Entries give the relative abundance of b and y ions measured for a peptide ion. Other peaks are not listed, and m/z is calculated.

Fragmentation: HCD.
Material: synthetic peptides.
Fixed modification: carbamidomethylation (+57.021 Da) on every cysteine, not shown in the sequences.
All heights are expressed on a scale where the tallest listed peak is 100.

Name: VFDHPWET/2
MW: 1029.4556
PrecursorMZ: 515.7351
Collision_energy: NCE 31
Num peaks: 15
120.066 100 y1
247.144 16 b2
249.108 5 y2
362.171 2 b3
391.685 4 b6 2+
435.187 6 y3
456.206 3 b7 2+
499.230 57 b4
532.240 67 y4
596.283 14 b5
669.299 5 y5
782.362 50 b6
784.326 38 y6
911.405 42 b7
931.394 42 y7

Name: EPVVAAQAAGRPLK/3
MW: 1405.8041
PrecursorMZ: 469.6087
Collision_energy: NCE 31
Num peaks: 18
147.113 9 y1
227.103 1 b2
321.208 4 y6 2+
356.727 5 y7 2+
357.250 6 y3
420.756 17 y8 2+
456.275 51 y9 2+
491.793 100 y10 2+
496.277 2 b5
541.327 53 y11 2+
567.314 2 b6
570.372 27 y5
590.862 22 y12 2+
641.409 45 y6
712.446 65 y7
840.505 12 y8
911.542 7 y9
982.579 7 y10

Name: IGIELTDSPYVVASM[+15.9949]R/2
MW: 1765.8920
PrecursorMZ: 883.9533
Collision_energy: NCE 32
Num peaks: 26
171.113 50 b2
175.119 11 y1
284.197 45 b3
322.154 5 y2
409.186 22 y3
413.239 100 b4
469.742 8 y8 2+
480.223 53 y4
513.258 3 y9 2+
526.324 11 b5
579.292 43 y5
627.371 7 b6
678.360 17 y6
742.398 7 b7
829.430 5 b8
841.424 11 y7
926.483 2 b9
938.476 96 y8
1025.508 64 y9
1089.546 2 b10
1140.535 60 y10
1188.615 1 b11
1241.583 93 y11
1354.667 36 y12
1483.710 17 y13
1653.815 2 y15